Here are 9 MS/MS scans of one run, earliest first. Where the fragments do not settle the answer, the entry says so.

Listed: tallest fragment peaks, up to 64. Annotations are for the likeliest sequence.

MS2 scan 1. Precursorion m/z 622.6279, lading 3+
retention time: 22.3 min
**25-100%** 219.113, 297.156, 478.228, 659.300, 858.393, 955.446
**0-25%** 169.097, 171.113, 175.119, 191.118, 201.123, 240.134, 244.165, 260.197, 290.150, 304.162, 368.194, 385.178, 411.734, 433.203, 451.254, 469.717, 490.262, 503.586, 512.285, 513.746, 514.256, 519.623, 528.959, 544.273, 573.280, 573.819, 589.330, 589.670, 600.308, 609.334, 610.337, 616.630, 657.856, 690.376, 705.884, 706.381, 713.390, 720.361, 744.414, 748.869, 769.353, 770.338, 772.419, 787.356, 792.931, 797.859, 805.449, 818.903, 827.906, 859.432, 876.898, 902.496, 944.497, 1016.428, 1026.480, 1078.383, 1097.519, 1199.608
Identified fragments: 260.20 (y(2) +LK), 772.42 (y(7)), 1199.61 (y(11)), 600.31 (y(11)^2), 769.35 (y(15)^2), 797.86 (y(16)^2 +G), 876.90 (y(18)^2 +GT), 171.11 (b(2) +LG), 720.36 (y(15)-H3PO4^2), 748.87 (y(16)-H3PO4^2), 827.91 (y(18)-H3PO4^2), 368.19 (b(5)-H2O), 244.17 (a(3)), 616.63 (precursor-H2O^3)
Putative peptide: LGTGGGGS[Phospho]PDKSPSAQELK (prob. 0.65); alternatively LGTGGGGSPDKS[Phospho]PSAQELK (prob. 0.20)
Too few site-determining ions to place the modification firmly.
Probably co-isolated: FAAPAQPEEER (2+), giving 175.12 (y(1)), 219.11 (b(2)), 290.15 (b(3)), 304.16 (y(2)), 433.20 (y(3)), 659.30 (y(5)), 787.36 (y(6)), 858.39 (y(7)), 955.45 (y(8)), 1026.48 (y(9)), 1097.52 (y(10))

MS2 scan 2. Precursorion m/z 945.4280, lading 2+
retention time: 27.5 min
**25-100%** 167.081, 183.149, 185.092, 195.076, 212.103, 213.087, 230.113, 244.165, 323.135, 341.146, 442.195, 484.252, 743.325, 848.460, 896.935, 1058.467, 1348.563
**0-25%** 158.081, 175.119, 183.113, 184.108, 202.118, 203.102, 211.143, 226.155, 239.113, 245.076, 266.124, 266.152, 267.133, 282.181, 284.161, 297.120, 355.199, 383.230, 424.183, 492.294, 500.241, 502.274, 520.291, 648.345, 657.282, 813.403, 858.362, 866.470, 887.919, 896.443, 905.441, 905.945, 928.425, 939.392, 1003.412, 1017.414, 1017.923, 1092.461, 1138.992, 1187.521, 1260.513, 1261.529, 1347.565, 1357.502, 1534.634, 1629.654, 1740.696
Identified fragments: 175.12 (y(1) +R), 500.24 (y(4) +HMG), 743.33 (y(6) +NE), 858.36 (y(7) +D), 1058.47 (y(9) +TV), 1260.51 (y(11) +SD), 1347.57 (y(12) +S), 211.14 (b(2)-NH3), 1348.56 (y(12)+i)
Putative peptide: KVEWSSDTVDNEHMGR (prob. 0.90)

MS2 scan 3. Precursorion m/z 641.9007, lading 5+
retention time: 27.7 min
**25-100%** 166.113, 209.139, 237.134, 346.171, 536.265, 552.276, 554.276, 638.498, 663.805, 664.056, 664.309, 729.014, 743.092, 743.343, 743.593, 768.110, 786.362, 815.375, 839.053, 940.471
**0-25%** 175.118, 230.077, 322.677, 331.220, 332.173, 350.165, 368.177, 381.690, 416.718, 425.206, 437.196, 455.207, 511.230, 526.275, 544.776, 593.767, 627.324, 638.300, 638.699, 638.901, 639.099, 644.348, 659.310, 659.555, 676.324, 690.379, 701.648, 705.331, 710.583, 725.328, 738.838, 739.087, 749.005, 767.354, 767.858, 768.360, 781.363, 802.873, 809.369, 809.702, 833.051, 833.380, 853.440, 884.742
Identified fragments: 175.12 (y(1) +R), 331.22 (y(2) +R), 166.11 (y(2)^2), 644.35 (y(5) +PTD), 322.68 (y(5)^2), 416.72 (y(7)^2 +ST), 552.28 (y(10)^2 +AAE), 781.36 (y(14)^2), 676.32 (y(18)^3), 705.33 (y(19)^3 +S), 729.01 (y(20)^3 +A), 767.35 (y(21)^3 +D), 786.36 (y(22)^3 +G), 815.38 (y(23)^3 +S), 839.05 (y(24)^3 +A), 884.74 (y(25)^3 +H), 237.13 (b(2) +HV), 368.18 (b(3) +M), 455.21 (b(4) +S), 554.28 (b(5) +V), 346.17 (b(6)^2 +H), 381.69 (b(7)^2 +A), 425.21 (b(8)^2 +S), 511.23 (b(10)^2 +GD), 701.65 (b(20)^3), 725.33 (b(21)^3 +A), 749.01 (b(22)^3 +A), 627.32 (y(5)-NH3), 350.17 (b(3)-H2O), 437.20 (b(4)-H2O), 536.27 (b(5)-H2O), 209.14 (a(2)), 638.30 (precursor-H2O^5), 638.50 (precursor-NH3^5), 638.70 (precursor-NH3^5+i), 638.90 (precursor-NH3^5+2i), 639.10 (precursor-NH3^5+3i)
Putative peptide: HVMSVHASGDASHTARDEVDAAESTPTDRR (prob. 0.99)

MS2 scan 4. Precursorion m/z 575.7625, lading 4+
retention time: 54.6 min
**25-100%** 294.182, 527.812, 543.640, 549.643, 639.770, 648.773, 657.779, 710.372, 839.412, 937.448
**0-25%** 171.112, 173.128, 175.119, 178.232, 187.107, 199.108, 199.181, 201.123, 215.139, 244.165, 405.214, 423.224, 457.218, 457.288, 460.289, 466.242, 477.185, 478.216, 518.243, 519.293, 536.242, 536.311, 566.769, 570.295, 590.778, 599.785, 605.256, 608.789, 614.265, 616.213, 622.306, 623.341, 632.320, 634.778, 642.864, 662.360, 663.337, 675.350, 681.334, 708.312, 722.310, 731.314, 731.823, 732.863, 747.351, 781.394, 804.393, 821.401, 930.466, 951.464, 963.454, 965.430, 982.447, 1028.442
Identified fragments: 294.18 (y(2) +FK), 423.22 (y(3) +E), 536.31 (y(4) +L), 623.34 (y(5) +S), 710.37 (y(6) +S), 839.41 (y(7) +E), 614.27 (b(10)^2), 657.78 (b(11)^2 +S), 731.31 (b(12)^2 +F), 405.21 (y(3)-H2O), 821.40 (y(7)-H2O), 536.24 (b(5)-H3PO4), 616.21 (b(5)-H2O), 605.26 (b(10)-H2O^2), 608.79 (b(11)-H3PO4^2), 648.77 (b(11)-H2O^2), 722.31 (b(12)-H2O^2), 215.14 (a(2)), 681.33 (int(PPRENS))
Putative peptide: ELSHS[Phospho]PPRENSFESSLEFK (prob. 0.65); alternatively ELS[Phospho]HSPPRENSFESSLEFK (prob. 0.35)
Too few site-determining ions to place the modification firmly.

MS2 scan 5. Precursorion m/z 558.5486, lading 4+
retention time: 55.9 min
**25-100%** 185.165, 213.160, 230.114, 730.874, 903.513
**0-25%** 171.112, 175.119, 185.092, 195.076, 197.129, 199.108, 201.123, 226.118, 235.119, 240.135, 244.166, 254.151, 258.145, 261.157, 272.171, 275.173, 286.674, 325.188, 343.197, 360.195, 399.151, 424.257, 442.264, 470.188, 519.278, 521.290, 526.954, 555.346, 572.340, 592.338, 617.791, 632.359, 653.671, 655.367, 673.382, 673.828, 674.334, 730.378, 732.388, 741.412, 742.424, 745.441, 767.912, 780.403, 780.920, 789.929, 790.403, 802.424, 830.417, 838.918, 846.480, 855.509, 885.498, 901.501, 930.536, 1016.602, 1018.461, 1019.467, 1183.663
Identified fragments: 275.17 (y(2) +QK), 572.34 (y(5) +PSL), 286.67 (y(5)^2), 673.38 (y(6) +T), 802.42 (y(7) +E), 901.50 (y(8) +V), 1183.66 (y(11) +PGK), 592.34 (y(11)^2), 790.40 (y(15)^2), 838.92 (y(16)^2 +P), 213.16 (b(2) +VI), 442.26 (b(4) +TQ), 555.35 (b(5) +I), 830.42 (b(16)^2), 258.15 (y(2)-NH3), 655.37 (y(6)-H2O), 741.41 (y(15)-H3PO4^2), 789.93 (y(16)-H3PO4^2), 846.48 (y(17)-H3PO4^2), 424.26 (b(4)-H2O), 185.17 (a(2)), 171.11 (int(TP-CO)), 185.09 (int(PS)), 199.11 (int(TP)), 201.12 (int(SL)), 226.12 (int(PGA)), 230.11 (int(TQ)), 325.19 (int(ITQ-H2O)), 343.20 (int(ITQ))
Putative peptide: VITQIPGATS[Phospho]PGKVETPSLQK (prob. 0.80); alternatively VITQIPGAT[Phospho]SPGKVETPSLQK (prob. 0.15)
Too few site-determining ions to place the modification firmly.
Probably co-isolated: VIGTLLGTVDK (2+), giving 519.28 (y(5)), 632.36 (y(6)), 745.44 (y(7)), 903.51 (y(9)), 1016.60 (y(10))

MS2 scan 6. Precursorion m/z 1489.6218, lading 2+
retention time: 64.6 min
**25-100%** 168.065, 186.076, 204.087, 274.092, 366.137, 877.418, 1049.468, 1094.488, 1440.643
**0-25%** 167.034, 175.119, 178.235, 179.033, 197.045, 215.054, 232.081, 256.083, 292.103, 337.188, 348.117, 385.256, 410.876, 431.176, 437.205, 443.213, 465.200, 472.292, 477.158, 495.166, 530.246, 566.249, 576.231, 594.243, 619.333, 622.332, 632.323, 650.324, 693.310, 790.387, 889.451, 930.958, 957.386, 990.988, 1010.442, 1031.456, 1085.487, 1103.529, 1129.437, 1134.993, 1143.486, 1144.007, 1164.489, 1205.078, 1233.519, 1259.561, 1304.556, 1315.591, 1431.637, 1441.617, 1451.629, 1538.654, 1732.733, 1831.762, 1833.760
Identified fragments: 175.12 (y(1) +R), 385.26 (y(3) +PL), 472.29 (y(4) +S), 632.32 (y(5) +C[Carbamidomethyl]), 790.39 (y(7) +GT), 877.42 (y(8) +S), 1049.47 (y(10) +GD), 1164.49 (y(11) +D), 1143.49 (y(22)^2), 465.20 (b(4)), 594.24 (b(5) +E), 693.31 (b(6) +V), 1031.46 (y(10)-H2O), 1233.52 (y(12)-H3PO4), 1304.56 (y(13)-H3PO4), 1451.63 (y(14)-H3PO4), 1538.65 (y(15)-H3PO4), 1732.73 (y(17)-H3PO4), 1833.76 (y(18)-H3PO4), 957.39 (y(18)-H2O^2), 1010.44 (y(20)-H3PO4^2), 1094.49 (y(22)-H3PO4^2), 1144.01 (y(23)-H3PO4^2), 1315.59 (y(26)-H3PO4^2), 348.12 (b(3)-H2O), 576.23 (b(5)-H2O), 437.21 (a(4)), 566.25 (a(5)), 1440.64 (precursor-H3PO4^2), 431.18 (int(SDVE)), 443.21 (int(DVEV))
Putative peptide: YSDVEVPASVTGHSFAS[Phospho]DGDSGTC[Carbamidomethyl]SPLR (prob. 0.85)

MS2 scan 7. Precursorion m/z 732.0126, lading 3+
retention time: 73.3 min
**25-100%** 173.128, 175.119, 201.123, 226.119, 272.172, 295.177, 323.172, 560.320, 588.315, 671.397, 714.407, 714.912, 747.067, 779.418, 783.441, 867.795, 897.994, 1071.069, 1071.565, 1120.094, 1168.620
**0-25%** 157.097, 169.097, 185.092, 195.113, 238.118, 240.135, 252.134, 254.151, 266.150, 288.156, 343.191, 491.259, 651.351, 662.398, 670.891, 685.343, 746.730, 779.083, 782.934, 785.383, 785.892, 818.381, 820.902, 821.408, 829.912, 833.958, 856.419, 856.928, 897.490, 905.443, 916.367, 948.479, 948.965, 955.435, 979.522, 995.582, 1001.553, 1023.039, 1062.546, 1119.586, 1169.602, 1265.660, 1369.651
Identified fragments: 175.12 (y(1) +R), 272.17 (y(2) +P), 201.12 (b(2) +SL), 288.16 (b(3) +S), 785.89 (b(15)^2), 818.38 (y(7)-H3PO4), 955.44 (y(8)-H3PO4), 1369.65 (y(12)-H3PO4), 785.38 (y(14)-H3PO4^2), 820.90 (y(15)-H3PO4^2), 856.42 (y(16)-H3PO4^2), 173.13 (a(2)), 240.14 (int(PAA)), 821.41 (y(15)-H3PO4^2+i), 856.93 (y(16)-H3PO4^2+i)
Putative peptide: SLSPAATVTAELHYEQGS[Phospho]PR (prob. 0.99)

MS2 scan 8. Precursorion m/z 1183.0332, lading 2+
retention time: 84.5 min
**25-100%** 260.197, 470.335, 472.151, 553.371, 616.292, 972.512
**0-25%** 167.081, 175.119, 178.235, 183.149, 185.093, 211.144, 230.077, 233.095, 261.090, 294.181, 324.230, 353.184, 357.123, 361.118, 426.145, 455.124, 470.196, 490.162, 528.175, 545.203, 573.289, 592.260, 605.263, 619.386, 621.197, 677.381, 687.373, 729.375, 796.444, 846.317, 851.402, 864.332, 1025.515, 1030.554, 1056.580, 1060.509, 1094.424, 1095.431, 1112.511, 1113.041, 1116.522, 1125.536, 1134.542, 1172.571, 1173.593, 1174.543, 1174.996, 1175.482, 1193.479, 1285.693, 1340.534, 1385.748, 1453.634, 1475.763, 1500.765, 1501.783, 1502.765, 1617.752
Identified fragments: 260.20 (y(2) +LK), 470.34 (y(4) +PL), 1025.52 (y(8)), 1172.57 (y(9) +F), 261.09 (b(2) +EM), 490.16 (b(4) +ND), 621.20 (b(5) +M), 864.33 (b(7) +KD), 1094.42 (b(9) +TE), 1193.48 (b(10) +V), 1340.53 (b(11) +F), 1453.63 (b(12) +I), 553.37 (y(5)-H3PO4), 357.12 (b(3)-H2O), 472.15 (b(4)-H2O), 846.32 (b(7)-H2O), 1175.48 (b(10)-H2O), 233.10 (a(2)), 183.15 (int(PL-CO)), 211.14 (int(PL)), 230.08 (int(ND)), 324.23 (int(PLL)), 361.12 (int(MND)), 1095.43 (b(9)+i)
Putative peptide: EMNDMKDTEVFIC[Carbamidomethyl]TT[Phospho]PLLK (prob. 0.95); alternatively EMNDMKDTEVFIC[Carbamidomethyl]T[Phospho]TPLLK (prob. 0.05)
Too few site-determining ions to place the modification firmly.

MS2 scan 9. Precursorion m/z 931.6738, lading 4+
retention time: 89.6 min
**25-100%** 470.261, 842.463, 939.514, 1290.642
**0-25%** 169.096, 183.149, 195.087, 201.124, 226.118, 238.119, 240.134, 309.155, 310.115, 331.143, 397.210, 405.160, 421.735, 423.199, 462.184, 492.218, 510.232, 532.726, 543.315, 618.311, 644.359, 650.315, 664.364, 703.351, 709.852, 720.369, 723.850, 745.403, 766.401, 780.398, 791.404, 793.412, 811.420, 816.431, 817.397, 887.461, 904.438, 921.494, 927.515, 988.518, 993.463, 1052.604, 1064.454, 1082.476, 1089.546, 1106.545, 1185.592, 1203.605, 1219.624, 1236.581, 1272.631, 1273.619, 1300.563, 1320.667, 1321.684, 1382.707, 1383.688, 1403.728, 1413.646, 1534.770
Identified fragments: 543.32 (y(5)), 644.36 (y(6) +T), 745.40 (y(7) +T), 842.46 (y(8) +P), 421.74 (y(8)^2), 939.51 (y(9) +P), 470.26 (y(9)^2), 1052.60 (y(10) +L), 195.09 (b(2) +GH), 310.12 (b(3) +D), 423.20 (b(4) +L), 510.23 (b(5) +S), 720.37 (b(7) +PL), 791.40 (b(8) +A), 993.46 (b(10) +SD), 1106.55 (b(11) +I), 1219.62 (b(12) +L), 1320.67 (b(13) +T), 921.49 (y(9)-H2O), 1300.56 (y(24)-H2O^2), 492.22 (b(5)-H2O), 169.10 (int(PA)), 201.12 (int(LS)), 397.21 (int(PPTT))
Putative peptide: GHDLSPLASDILTNTSGSMDEGDDY[Phospho]LPPTTPAVEK (prob. 0.25); alternatively GHDLSPLASDILTNTS[Phospho]GSMDEGDDYLPPTTPAVEK (prob. 0.25); alternatively GHDLSPLASDILTNTSGS[Phospho]MDEGDDYLPPTTPAVEK (prob. 0.20); alternatively GHDLSPLASDILTNT[Phospho]SGSMDEGDDYLPPTTPAVEK (prob. 0.15)
Too few site-determining ions to place the modification firmly.

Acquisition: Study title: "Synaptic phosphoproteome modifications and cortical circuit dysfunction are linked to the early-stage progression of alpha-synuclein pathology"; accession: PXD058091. Biological source: Mus musculus. Recorded for this sample: strain: C57; material: sensorimotor cortex homogenate; treatment: alpha-synuclein preformed fibrils; time: 3 months post-injection; extract: phosphopeptide enrichment (PolyMAC). Protease used: trypsin. Setup: Orbitrap Fusion Lumos, HCD.